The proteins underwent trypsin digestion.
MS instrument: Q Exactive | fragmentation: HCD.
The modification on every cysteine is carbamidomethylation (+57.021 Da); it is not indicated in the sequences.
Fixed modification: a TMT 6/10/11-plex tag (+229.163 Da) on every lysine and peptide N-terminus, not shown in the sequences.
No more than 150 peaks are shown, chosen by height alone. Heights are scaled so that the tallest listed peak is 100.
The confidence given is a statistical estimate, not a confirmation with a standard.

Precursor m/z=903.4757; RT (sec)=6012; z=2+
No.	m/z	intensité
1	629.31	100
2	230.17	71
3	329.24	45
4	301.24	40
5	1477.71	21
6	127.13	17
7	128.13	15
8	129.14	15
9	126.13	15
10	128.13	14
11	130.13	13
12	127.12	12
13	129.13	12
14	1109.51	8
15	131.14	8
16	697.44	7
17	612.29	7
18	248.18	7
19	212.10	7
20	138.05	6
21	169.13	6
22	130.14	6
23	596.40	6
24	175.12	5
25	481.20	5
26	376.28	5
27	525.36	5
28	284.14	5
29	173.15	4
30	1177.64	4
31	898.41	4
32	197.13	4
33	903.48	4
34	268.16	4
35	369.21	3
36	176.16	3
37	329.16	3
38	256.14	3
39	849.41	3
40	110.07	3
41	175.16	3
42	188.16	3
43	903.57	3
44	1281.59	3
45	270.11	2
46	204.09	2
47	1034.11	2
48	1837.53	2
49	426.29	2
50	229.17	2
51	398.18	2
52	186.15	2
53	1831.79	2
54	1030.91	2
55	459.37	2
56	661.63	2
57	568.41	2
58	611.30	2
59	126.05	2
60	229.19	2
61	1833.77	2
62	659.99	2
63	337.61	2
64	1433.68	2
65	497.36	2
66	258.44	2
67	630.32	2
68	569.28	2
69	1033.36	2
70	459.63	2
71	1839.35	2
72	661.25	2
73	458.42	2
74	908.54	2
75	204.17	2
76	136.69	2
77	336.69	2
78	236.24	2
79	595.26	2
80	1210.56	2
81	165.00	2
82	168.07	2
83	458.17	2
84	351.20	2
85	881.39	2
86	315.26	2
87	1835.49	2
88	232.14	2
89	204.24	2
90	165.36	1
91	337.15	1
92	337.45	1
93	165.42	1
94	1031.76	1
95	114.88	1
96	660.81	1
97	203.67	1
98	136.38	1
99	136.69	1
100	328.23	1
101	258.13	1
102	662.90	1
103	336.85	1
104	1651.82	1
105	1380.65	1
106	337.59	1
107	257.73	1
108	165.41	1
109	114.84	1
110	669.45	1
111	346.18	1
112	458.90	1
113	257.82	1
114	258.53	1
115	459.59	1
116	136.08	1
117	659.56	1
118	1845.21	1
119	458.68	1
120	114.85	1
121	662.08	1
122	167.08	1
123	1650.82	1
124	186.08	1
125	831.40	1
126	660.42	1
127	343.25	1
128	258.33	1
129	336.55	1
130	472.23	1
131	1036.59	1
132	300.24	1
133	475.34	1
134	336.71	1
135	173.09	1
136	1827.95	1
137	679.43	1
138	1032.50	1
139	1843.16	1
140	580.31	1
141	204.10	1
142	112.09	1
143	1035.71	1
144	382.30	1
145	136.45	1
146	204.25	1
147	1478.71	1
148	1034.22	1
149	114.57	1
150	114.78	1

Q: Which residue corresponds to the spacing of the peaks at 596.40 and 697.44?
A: Subtraction gives 101.04, which matches the residue mass of threonine (T) (101.05).

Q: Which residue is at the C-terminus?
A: Arginine (R)

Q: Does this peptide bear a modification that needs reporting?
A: No, none to report.

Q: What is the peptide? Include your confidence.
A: VPVATPNPGDPWNGR
Reliability: confident

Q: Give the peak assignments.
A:
| m/z | ion |
|---|---|
| 629.31 | y5 |
| 230.17 | cleaved tag |
| 329.24 | b1 |
| 301.24 | a1 |
| 1477.71 | y14 |
| 127.13 | reporter |
| 128.13 | reporter |
| 129.14 | reporter |
| 126.13 | reporter |
| 128.13 | reporter |
| 130.13 | reporter |
| 127.12 | reporter |
| 129.13 | reporter |
| 1109.51 | y10 |
| 131.14 | reporter |
| 697.44 | b5 |
| 612.29 | y5-17 |
| 212.10 | internal PN |
| 169.13 | internal PV-28 |
| 130.14 | reporter |
| 596.40 | b4 |
| 175.12 | y1 |
| 481.20 | internal PNPGD |
| 525.36 | b3 |
| 284.14 | internal PW |
| 1177.64 | b10 |
| 898.41 | y8 |
| 197.13 | internal PV |
| 903.48 | precursor^2 |
| 268.16 | internal PVA |
| 369.21 | internal PVAT |
| 329.16 | y3-17 |
| 256.14 | internal PW-28 |
| 1281.59 | y12 |
| 270.11 | internal PGD |
| 426.29 | b2 |
| 398.18 | internal PWN |
| 497.36 | a3 |
| 630.32 | y5 M+1 |
| 908.54 | b7 |
| 1210.56 | y11 |
| 881.39 | y8-17 |
| 232.14 | y2 |
| 1380.65 | y13 |
| 669.45 | a5 |
| 346.18 | y3 |
| 173.09 | internal AT |
| 679.43 | b5-18 |
| 580.31 | internal PVATPN |
| 112.09 | R-17 immonium |
| 1478.71 | y14 M+1 |

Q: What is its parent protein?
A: E3 ubiquitin-protein ligase CBL (Cbl, P22682), residues 596 to 610.

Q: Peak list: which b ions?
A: b1, b2, b3, b4, b5, b7 and b10.

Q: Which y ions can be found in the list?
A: y1, y2, y3, y5, y8, y10, y11, y12, y13 and y14.

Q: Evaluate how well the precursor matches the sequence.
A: Theoretical m/z 903.4784; mass error -3.0 ppm.